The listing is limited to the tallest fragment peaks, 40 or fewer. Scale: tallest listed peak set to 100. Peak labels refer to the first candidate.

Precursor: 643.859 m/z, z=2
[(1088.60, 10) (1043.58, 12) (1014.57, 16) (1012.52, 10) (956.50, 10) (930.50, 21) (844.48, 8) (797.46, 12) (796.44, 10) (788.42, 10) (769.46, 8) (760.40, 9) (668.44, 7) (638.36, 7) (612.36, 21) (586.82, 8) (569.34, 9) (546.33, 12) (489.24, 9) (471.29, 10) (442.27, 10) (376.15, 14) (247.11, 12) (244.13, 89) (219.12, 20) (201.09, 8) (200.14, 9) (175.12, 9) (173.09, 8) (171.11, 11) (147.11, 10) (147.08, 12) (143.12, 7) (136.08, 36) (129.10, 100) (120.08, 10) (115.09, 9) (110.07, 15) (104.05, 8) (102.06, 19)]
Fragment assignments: 102.06 [Imm-E]; 104.05 [Imm-M]; 147.08 [y1]; 219.12 [a2]; 244.13 [y2]; 247.11 [b2]; 376.15 [b3]; 442.27 [int LKEA]; 489.24 [b4]; 930.50 [b8]; 1043.58 [b9]
Peptide candidates:
1. M(+15.99)VEILKEALPQ, 99%
Bond coverage: 6 of 10
Protein: Redox-active disulfide protein 2 (DEACI_1448, A0A8S0XX63)

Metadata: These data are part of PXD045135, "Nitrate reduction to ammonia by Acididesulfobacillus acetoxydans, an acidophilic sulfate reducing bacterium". The material is from Acididesulfobacillus acetoxydans. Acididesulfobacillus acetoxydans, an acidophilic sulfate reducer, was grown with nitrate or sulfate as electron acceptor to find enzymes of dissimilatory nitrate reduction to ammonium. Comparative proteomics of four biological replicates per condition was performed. Sample conditions: strain: DSM 29876; material: cells; medium: anoxic basal medium with glycerol and yeast extract; time: mid-exponential phase; treatment: sulfate as electron acceptor (20 mM sulfate). The protease used was trypsin. Instrument: Orbitrap Exploris 480; fragmentation: HCD.